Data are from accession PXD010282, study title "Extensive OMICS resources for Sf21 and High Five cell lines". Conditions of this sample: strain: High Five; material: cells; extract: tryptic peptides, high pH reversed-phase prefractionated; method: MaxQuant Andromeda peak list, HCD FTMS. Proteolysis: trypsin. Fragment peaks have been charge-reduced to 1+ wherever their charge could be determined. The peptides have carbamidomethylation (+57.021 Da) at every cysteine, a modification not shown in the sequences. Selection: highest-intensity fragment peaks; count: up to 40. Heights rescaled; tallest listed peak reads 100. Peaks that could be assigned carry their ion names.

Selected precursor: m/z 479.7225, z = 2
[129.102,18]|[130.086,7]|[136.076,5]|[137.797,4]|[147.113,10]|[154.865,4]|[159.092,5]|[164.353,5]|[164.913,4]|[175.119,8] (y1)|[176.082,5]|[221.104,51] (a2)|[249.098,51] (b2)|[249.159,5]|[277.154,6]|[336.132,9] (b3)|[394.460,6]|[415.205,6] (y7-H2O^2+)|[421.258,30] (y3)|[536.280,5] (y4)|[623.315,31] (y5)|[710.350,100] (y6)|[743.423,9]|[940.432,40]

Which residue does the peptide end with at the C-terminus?
That is arginine (R).

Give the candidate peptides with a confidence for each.
- [-17.0265]-QHSSDVFR	99%

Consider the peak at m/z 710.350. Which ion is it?
It is y6 at m/z 710.350: the last 6 residues (SSDVFR), charge 1+.